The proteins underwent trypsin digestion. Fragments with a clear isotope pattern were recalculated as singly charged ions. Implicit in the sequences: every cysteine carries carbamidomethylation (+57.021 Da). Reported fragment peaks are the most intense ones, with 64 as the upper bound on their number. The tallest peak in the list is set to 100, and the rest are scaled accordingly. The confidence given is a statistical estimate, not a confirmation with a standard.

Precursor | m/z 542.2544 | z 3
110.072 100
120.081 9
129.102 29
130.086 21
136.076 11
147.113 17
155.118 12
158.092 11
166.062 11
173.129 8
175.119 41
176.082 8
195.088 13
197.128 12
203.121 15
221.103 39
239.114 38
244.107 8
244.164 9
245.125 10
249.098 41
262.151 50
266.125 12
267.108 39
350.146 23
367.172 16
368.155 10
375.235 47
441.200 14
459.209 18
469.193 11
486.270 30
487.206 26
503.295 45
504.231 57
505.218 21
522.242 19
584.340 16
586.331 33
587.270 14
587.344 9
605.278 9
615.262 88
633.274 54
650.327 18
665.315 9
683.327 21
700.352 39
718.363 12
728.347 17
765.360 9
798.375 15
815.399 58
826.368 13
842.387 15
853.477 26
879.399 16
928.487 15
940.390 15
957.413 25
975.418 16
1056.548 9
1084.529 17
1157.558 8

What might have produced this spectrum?
EHTHQINDM(+15.99)QLSR
Probability correct: 99%

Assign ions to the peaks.
Imm-H at 110.07, y1-NH3 at 158.09, y1 at 175.12, a2 at 239.11, b4-H2O(2+) at 244.11, y2-NH3 at 245.13, b2-H2O at 249.10, y2 at 262.15, HQ internal at 266.13, b2 at 267.11, b3-H2O at 350.15, THQ internal at 367.17, b3 at 368.16, y3 at 375.24, y4-NH3 at 486.27, b4-H2O at 487.21, y4 at 503.30, HTHQ internal at 504.23, b4 at 505.22, y5-CH4SO at 586.33, a5 at 605.28, b5-H2O at 615.26, b5 at 633.27, y5 at 650.33, b6-H2O at 728.35, y6 at 765.36, y7-CH4SO at 815.40, b7-H2O at 842.39, y7 at 879.40, y8-CH4SO at 928.49, b8-H2O at 957.41, b8 at 975.42, y9-CH4SO at 1056.55

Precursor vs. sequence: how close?
From the calculated m/z, 542.2547, an error of -0.6 ppm follows.

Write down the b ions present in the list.
b2, b3, b4, b5 and b8.